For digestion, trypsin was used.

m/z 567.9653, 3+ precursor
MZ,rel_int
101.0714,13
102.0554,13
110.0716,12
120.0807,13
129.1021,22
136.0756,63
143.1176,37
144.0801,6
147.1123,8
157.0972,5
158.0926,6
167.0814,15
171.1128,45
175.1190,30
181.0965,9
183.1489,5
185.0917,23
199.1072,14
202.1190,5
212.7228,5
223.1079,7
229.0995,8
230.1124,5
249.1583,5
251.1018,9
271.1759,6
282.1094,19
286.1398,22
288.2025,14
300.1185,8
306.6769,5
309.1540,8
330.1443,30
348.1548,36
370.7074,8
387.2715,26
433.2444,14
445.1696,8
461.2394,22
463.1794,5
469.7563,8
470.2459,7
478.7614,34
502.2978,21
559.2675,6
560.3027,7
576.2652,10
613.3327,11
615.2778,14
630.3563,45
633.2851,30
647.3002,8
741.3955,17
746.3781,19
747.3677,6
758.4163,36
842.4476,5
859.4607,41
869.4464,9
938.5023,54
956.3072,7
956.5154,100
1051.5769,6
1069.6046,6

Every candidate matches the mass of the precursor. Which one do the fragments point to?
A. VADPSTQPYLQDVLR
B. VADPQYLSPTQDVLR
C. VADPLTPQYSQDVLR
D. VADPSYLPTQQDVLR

Answer: D (VADPSYLPTQQDVLR).

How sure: 0.99
Peaks accounted for: 956.5154: y8; 136.0756: immonium Y; 938.5023: y8-H2O; 171.1128: b2; 630.3563: y5; 859.4607: y7; 143.1176: a2; 348.1548: internal PSY; 758.4163: y6; 478.7614: y8 2+; 330.1443: internal PSY-H2O; 175.1190: y1; 633.2851: b6; 387.2715: y3; 185.0917: internal PS; 461.2394: internal PSYL; 286.1398: b3; 502.2978: y4; 746.3781: b7; 282.1094: internal DPS-H2O; 741.3955: y6-NH3; 167.0814: internal PS-H2O; 199.1072: internal PT; 615.2778: b6-H2O; 288.2025: y2; 101.0714: immonium Q; 613.3327: y5-NH3; 251.1018: internal SY; 181.0965: internal PT-H2O; 370.7074: y6-H2O 2+; 300.1185: internal DPS; 469.7563: y8-H2O 2+; 470.2459: y8-NH3 2+; 223.1079: internal SY-CO; 1069.6046: y9; 158.0926: y1-NH3; 271.1759: y2-NH3; 157.0972: internal PS-CO; 230.1124: internal TQ; 202.1190: internal TQ-CO; 306.6769: y5-H2O 2+; 463.1794: internal DPSY